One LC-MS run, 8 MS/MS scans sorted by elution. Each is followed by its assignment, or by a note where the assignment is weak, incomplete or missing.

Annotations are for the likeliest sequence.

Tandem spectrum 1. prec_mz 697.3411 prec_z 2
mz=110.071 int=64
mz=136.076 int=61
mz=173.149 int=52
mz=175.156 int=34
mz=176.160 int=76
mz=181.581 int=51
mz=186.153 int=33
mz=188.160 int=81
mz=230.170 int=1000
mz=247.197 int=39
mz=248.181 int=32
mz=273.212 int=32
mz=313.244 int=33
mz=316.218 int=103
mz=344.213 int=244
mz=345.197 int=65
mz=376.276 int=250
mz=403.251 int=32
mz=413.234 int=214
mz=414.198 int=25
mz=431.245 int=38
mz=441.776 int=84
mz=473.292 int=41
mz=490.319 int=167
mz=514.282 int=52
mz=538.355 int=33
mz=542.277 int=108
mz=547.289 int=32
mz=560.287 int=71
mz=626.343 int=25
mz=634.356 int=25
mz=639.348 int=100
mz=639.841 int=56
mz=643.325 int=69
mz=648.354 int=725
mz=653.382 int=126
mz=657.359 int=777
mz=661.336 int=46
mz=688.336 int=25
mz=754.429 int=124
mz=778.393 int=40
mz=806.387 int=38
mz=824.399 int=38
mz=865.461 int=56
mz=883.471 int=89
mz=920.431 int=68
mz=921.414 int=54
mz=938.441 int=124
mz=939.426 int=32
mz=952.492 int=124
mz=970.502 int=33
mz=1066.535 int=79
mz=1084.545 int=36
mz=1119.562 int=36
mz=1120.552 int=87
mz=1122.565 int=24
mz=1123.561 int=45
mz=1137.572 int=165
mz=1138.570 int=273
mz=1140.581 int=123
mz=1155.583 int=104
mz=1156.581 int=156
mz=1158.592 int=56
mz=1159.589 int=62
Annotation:
ion	m/z
intact tag	230.170
parent-H3PO4^2	648.354
y1	376.276
b1	344.213
b2-H3PO4	413.234
y2	490.319
y3	653.382
y4	754.429
y6-H3PO4	952.492
b3-H3PO4	542.277
a1	316.218
y5	883.471
b4-H3PO4	643.325
b6-H3PO4	920.431
imm Y	136.076
y5-H2O	865.461
y2-NH3	473.292
b5-H3PO4	806.387
parent-H2O^2	688.336
Possible peptides:
1. (+229.16)-NS(+79.97)ETYNK(+229.16) - 90%
2. (+229.16)-NSET(+79.97)YNK(+229.16) - 5%
The doubt is over which residue is modified.
PTMs: a TMT 6/10/11-plex tag on the N-terminus, phosphorylation on S2 and a TMT 6/10/11-plex tag on K7
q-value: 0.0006
Species: Plasmodium falciparum
Order taken from the database: none

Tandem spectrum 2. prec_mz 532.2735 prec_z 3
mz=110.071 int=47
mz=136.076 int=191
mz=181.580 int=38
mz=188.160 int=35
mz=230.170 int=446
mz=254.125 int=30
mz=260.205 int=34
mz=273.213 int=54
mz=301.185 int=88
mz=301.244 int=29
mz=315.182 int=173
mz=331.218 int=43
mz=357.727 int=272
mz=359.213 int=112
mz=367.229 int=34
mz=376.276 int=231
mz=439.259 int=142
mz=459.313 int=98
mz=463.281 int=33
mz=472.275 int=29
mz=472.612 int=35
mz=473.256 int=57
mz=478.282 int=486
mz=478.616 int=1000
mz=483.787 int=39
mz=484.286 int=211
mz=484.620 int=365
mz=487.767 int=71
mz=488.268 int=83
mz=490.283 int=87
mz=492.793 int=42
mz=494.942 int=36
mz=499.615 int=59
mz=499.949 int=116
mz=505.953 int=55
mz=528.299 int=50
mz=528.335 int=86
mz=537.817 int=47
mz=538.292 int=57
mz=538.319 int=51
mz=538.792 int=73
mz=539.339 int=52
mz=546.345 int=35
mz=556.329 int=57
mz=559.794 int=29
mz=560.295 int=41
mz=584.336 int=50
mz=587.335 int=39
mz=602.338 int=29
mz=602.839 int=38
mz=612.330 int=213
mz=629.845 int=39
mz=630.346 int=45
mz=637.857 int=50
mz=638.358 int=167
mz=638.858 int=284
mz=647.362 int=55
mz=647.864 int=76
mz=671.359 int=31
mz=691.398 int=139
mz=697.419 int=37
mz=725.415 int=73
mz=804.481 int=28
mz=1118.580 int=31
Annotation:
ion	m/z
intact tag	230.170
y1	376.276
b3-NH3	612.330
imm Y	136.076
b3^2	315.182
b1	359.213
y2-CH4SO	459.313
b6-H3PO4^2 M+1	488.268
b4-NH3	725.415
b6-H3PO4^2	487.767
parent-H3PO4^3	499.615
b2	473.256
a1	331.218
Possible peptides:
1. (+229.16)-ENRIYS(+79.97)M(+15.99)K(+229.16) - 90%
2. (+229.16)-ENRIY(+79.97)SM(+15.99)K(+229.16) - 10%
The doubt is over which residue is modified.
PTMs: a TMT 6/10/11-plex tag on the N-terminus, phosphorylation on S6, oxidation on M7 and a TMT 6/10/11-plex tag on K8
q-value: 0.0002
Species: Plasmodium falciparum
Order taken from the database: I4-M7

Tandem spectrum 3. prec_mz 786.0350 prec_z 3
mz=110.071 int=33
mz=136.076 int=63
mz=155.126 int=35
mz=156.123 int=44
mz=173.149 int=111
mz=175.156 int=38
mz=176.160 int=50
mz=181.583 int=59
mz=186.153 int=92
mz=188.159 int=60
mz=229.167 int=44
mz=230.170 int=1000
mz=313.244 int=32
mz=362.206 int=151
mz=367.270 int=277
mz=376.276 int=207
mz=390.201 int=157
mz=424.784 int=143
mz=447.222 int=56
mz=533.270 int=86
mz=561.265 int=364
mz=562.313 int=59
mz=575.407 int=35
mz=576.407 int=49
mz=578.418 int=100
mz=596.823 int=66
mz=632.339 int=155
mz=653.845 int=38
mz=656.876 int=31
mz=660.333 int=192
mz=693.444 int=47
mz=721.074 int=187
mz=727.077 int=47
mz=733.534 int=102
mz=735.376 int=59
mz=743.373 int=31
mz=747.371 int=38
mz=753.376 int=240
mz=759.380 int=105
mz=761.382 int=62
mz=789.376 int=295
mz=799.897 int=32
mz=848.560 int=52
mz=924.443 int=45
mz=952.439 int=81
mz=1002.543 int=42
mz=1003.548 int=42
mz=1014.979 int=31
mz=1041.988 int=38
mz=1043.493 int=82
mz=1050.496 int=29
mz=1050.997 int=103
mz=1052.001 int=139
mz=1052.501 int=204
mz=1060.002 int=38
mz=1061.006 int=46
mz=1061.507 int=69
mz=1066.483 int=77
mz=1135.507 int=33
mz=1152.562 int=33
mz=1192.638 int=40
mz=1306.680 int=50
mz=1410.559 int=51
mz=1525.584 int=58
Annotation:
ion	m/z
intact tag	230.170
b3	561.265
b5	789.376
y2^2	367.270
parent-H3PO4^3	753.376
y1	376.276
b4	660.333
b1	390.201
a4	632.339
a1	362.206
y3^2	424.784
y2	733.534
a3	533.270
b6	952.439
b7	1066.483
y6-H3PO4^2	596.823
imm Y	136.076
a5	761.382
y5^2	562.313
y8-H3PO4^2	735.376
b11-H3PO4	1525.584
b2	447.222
y3	848.560
b10-H3PO4	1410.559
y7-H3PO4	1306.680
a6	924.443
y6-H3PO4	1192.638
y7-H3PO4^2	653.845
b8-H3PO4	1135.507
y9-H3PO4^2	799.897
Possible peptides:
1. (+229.16)-C(+57.02)GNVEYNS(+79.97)C(+57.02)DDK(+229.16)K(+229.16) - 99%
PTMs: a TMT 6/10/11-plex tag on the N-terminus, carbamidomethylation on C1, phosphorylation on S8, carbamidomethylation on C9, a TMT 6/10/11-plex tag on K12 and a TMT 6/10/11-plex tag on K13
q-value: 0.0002
Species: Plasmodium falciparum
Order taken from the database: C9-D10

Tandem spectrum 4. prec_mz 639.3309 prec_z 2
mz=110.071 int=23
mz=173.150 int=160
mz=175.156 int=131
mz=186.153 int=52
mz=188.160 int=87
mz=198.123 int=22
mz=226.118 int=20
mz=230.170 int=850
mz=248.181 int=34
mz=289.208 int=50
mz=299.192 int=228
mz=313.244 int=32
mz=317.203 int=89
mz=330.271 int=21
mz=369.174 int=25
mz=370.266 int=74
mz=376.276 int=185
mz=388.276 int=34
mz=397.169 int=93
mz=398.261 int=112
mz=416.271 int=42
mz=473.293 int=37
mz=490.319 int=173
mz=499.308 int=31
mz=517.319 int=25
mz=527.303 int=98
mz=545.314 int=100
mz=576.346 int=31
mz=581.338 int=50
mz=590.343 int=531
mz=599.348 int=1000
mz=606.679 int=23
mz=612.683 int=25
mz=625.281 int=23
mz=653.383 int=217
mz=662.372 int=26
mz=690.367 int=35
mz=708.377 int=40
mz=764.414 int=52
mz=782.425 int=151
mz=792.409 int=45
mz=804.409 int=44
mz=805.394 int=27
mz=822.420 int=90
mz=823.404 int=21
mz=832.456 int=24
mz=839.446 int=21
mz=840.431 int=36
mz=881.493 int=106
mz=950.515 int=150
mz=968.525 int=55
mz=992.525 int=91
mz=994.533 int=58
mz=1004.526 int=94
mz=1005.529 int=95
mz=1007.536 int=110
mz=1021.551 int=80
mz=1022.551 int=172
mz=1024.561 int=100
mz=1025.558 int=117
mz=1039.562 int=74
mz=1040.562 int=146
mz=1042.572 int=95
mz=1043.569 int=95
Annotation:
ion	m/z
intact tag	230.170
parent-H3PO4^2	590.343
y4	653.383
y1	376.276
y3	490.319
y6	881.493
b3-H3PO4	527.303
b1	397.169
b6-H3PO4	804.409
y2-NH3	416.271
y3-NH3	473.293
b4-H3PO4	690.367
a1	369.174
b3	625.281
Possible peptides:
1. (+229.16)-S(+79.97)LDYGGK(+229.16) - 65%
2. (+229.16)-LS(+79.97)DYGGK(+229.16) - 10%
Two adjacent residues could be the other way round.

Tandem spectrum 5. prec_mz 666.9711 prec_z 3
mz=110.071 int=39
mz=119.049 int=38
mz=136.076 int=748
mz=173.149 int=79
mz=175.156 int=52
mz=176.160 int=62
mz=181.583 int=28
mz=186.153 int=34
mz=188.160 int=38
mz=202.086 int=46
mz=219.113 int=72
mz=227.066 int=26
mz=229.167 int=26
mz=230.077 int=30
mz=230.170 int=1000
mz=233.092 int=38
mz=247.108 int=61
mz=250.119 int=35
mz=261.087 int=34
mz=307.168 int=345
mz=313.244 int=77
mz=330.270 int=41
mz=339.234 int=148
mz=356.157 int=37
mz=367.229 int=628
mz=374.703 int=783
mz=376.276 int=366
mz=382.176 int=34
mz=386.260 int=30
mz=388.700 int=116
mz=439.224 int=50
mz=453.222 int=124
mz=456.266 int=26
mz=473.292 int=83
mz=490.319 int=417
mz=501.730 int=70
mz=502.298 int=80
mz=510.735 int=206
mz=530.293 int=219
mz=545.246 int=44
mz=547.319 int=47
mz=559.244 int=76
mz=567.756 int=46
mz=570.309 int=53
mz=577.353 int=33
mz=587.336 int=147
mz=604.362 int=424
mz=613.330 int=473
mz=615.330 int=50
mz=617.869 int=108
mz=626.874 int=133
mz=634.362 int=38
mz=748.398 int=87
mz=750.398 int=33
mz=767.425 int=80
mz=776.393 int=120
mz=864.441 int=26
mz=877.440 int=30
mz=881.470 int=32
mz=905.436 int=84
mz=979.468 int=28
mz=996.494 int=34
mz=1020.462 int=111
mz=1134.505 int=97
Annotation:
ion	m/z
intact tag	230.170
imm Y	136.076
b1	367.229
b3-H3PO4	613.330
y3	604.362
y2	490.319
y1	376.276
b3-H3PO4^2	307.168
b2	530.293
b6-H3PO4^2	510.735
a1	339.234
y3-NH3	587.336
b5-H3PO4^2	453.222
b4-H3PO4	776.393
b4-H3PO4^2	388.700
b6-H3PO4	1020.462
b7-H3PO4	1134.505
b5-H3PO4	905.436
y2-NH3	473.292
y4	767.425
a2	502.298
b7-H3PO4^2	567.756
imm H	110.071
b3^2	356.157
y6	996.494
y4-NH3	750.398
y5	881.470
int(DN)	230.077
y6-NH3	979.468
y5-NH3	864.441
Possible peptides:
1. (+229.16)-HYT(+79.97)YEDNYNNK(+229.16) - 99%
PTMs: a TMT 6/10/11-plex tag on the N-terminus, phosphorylation on T3 and a TMT 6/10/11-plex tag on K11
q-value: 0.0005
Species: Plasmodium falciparum
Order taken from the database: Y4-E5

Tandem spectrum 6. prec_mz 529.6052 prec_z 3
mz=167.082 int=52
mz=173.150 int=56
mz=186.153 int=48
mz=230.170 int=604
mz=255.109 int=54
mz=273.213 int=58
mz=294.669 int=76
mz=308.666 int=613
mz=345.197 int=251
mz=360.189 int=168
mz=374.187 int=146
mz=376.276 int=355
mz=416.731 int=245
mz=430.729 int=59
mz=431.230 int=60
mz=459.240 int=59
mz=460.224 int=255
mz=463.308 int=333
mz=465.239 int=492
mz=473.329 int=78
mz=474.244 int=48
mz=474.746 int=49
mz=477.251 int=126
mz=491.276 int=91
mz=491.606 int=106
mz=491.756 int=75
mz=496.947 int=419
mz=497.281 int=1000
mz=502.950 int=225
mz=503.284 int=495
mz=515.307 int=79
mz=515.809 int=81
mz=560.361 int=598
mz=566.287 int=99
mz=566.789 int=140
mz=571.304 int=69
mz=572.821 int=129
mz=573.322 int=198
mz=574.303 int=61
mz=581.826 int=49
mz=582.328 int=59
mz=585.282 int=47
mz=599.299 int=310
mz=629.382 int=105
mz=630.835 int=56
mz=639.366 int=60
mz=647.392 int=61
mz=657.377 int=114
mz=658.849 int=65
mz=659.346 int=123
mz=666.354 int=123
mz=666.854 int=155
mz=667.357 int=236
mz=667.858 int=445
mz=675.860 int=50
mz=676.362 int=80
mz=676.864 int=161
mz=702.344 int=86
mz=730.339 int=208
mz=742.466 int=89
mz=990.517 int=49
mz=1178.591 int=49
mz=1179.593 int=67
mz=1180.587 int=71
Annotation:
ion	m/z
b3^2	308.666
intact tag	230.170
y3	560.361
b6-H3PO4^2	465.239
parent-H3PO4^3	496.947
y1	376.276
y2	463.308
b3-NH3	599.299
b2	460.224
b1	345.197
b4-NH3	730.339
b4^2	374.187
y8-H3PO4^2	572.821
y4-H3PO4	629.382
y5-H3PO4	742.466
y7-H3PO4^2 M+1	515.809
y7-H3PO4^2	515.307
b5^2 M+1	431.230
b5^2	430.729
Possible peptides:
1. (+229.16)-DDRMIS(+79.97)PSK(+229.16) - 99%
PTMs: a TMT 6/10/11-plex tag on the N-terminus, phosphorylation on S6 and a TMT 6/10/11-plex tag on K9
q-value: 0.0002
Species: Plasmodium falciparum
Order taken from the database: none

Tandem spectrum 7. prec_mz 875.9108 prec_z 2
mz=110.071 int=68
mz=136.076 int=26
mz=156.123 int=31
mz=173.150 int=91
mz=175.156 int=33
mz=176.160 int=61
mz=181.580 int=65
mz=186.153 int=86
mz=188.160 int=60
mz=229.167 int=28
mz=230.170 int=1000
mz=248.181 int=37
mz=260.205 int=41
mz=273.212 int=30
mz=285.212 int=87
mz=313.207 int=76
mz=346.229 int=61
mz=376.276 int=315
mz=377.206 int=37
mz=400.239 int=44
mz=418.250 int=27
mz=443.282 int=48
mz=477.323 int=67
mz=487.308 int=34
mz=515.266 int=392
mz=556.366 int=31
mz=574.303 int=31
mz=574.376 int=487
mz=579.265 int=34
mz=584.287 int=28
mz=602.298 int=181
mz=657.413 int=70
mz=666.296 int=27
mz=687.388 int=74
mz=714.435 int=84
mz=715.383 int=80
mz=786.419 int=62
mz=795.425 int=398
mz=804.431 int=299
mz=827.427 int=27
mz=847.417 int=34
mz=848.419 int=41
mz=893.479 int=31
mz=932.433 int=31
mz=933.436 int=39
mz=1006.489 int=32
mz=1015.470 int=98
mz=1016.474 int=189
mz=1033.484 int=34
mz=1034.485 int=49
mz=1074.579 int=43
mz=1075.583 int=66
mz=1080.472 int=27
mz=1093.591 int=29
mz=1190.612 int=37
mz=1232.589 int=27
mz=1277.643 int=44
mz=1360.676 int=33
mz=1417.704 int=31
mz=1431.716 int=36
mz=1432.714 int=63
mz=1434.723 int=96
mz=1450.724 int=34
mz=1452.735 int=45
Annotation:
ion	m/z
intact tag	230.170
y3	574.376
b3-CH4SO	515.266
y1	376.276
b4-CH4SO	602.298
y5-H3PO4	714.435
b5-CH4SO	715.383
y4-H3PO4	657.413
y2	477.323
b2-CH4SO	400.239
y8-H3PO4	1074.579
b1	377.206
b3	579.265
b7-CH4SO	932.433
y3-H2O	556.366
b4	666.296
Possible peptides:
1. (+229.16)-M(+15.99)SDSIC(+57.02)GT(+79.97)PTK(+229.16) - 99%
PTMs: a TMT 6/10/11-plex tag on the N-terminus, oxidation on M1, carbamidomethylation on C6, phosphorylation on T8 and a TMT 6/10/11-plex tag on K11
Species: Plasmodium falciparum
Order taken from the database: S2-D3, I5-T8

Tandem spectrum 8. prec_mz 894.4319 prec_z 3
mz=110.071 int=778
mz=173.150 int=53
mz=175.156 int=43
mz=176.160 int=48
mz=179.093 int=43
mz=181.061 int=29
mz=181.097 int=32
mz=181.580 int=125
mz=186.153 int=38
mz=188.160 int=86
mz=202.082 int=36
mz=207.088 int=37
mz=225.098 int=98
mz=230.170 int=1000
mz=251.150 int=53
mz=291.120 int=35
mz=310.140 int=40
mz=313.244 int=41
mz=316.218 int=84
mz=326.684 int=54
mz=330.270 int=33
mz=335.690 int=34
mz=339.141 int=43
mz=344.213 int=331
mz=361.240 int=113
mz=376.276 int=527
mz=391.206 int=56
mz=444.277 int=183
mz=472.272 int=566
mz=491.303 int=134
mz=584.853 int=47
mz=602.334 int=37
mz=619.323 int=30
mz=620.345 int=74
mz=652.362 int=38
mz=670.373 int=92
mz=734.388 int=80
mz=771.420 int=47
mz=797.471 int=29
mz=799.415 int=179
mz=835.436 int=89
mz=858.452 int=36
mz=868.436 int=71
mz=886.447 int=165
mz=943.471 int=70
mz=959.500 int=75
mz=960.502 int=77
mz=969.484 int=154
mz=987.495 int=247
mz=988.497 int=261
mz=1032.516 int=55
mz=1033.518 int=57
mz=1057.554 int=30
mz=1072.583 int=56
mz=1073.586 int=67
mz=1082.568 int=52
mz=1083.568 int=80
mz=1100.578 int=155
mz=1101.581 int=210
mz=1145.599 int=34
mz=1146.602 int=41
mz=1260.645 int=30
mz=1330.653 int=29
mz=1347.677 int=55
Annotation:
ion	m/z
intact tag	230.170
imm H	110.071
b2	472.272
y1	376.276
b1	344.213
b7 M+1	988.497
b7	987.495
b8 M+1	1101.581
a2	444.277
b5	799.415
b6	886.447
b8	1100.578
b7-H2O	969.484
y2	491.303
int(HS)	225.098
b4	670.373
y5	835.436
a1	316.218
y4	734.388
a7 M+1	960.502
a7	959.500
y3	620.345
b6-H2O	868.436
a8 M+1	1073.586
y7-H3PO4 M+1	1033.518
a8	1072.583
y7-H3PO4	1032.516
int(LH)	251.150
b8-H2O	1082.568
a5	771.420
int(HSN)	339.141
y8-H3PO4 M+1	1146.602
b4-H2O	652.362
int(HS-H2O)	207.088
y3-H2O	602.334
int(SN)	202.082
a6	858.452
y8-H3PO4	1145.599
b9^2	619.323
Possible peptides:
1. (+229.16)-NQPTESTLHSNLS(+79.97)QTNEDK(+229.16) - 90%
2. (+229.16)-NQPTESTLHS(+79.97)NLSQTNEDK(+229.16) - 10%
The doubt is over which residue is modified.
PTMs: a TMT 6/10/11-plex tag on the N-terminus, phosphorylation on S13 and a TMT 6/10/11-plex tag on K19
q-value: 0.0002
Species: Plasmodium falciparum
Order taken from the database: P3-T4, S10-Q14

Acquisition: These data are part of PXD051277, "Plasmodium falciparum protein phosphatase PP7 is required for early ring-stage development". Sample source (organism): Plasmodium falciparum 3D7. The sample: strain: 3D7 DiCre PP7-HA:loxP; material: schizonts (saponin-lysed parasite pellet); medium: RPMI 1640 with Albumax II in human erythrocytes; extract: SMOAC phosphopeptide enrichment, basic reversed-phase fractionation; tmt channels: vehicle (DMSO) vs rapamycin-induced PP7 disruption, 5 each; fraction: fraction 4. Proteins were subjected to digestion with trypsin. Data were collected with HCD fragmentation on Orbitrap Eclipse.